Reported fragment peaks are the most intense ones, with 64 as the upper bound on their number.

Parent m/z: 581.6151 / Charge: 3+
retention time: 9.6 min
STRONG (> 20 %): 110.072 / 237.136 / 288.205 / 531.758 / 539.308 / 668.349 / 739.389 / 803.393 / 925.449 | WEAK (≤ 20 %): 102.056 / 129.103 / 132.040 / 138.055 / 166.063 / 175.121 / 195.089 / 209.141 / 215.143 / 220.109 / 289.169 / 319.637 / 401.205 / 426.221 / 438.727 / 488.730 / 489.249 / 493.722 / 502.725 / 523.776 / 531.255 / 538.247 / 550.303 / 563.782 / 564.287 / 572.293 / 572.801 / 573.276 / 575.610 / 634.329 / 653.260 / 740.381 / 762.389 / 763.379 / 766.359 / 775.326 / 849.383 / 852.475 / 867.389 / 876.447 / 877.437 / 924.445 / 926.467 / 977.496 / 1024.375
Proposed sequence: HGEEAELTHAEIHNR
Match confidence: 0.99
PTMs: none | Elemental formula: C72H111N25O26 | Calculated monoisotopic mass: 1741.8132 Da | Precursor error: +5.9 ppm | Intensity explained: 50% | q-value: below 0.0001 | Protein match: Alpha-glucosidase 2 (DEACI_0580, A0A8S0W849) | Taxon: Acididesulfobacillus acetoxydans | Stretches of unproven order: E3-E6, H13-N14
Identified fragments: 175.121 -> y1 | 426.221 -> y3 | 539.308 -> y4 | 668.349 -> y5 | 739.389 -> y6 | 876.447 -> y7 | 438.727 -> y7^2+ | 977.496 -> y8 | 489.249 -> y8^2+ | 803.393 -> y14^2+ | 195.089 -> b2 | 653.260 -> b6 | 867.389 -> b8 | 502.725 -> b9^2+ | 538.247 -> b10^2+ | 766.359 -> y13-17^2+ | 849.383 -> b8-18 | 493.722 -> b9-18^2+ | 575.610 -> precursor-18^3+ | 102.056 -> imm(E) | 110.072 -> imm(H)

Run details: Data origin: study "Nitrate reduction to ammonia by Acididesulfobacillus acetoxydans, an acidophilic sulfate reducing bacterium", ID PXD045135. This sample is of Acididesulfobacillus acetoxydans origin. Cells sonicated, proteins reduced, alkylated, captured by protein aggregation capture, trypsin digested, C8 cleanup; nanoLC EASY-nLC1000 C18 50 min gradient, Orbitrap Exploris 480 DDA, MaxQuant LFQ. The sample: strain: DSM 29876; material: cells; medium: anoxic basal medium with glycerol and yeast extract; time: mid-exponential phase; treatment: nitrate as electron acceptor (20 mM nitrate). Enzyme: trypsin. Instrument and fragmentation method: Orbitrap Exploris 480, HCD.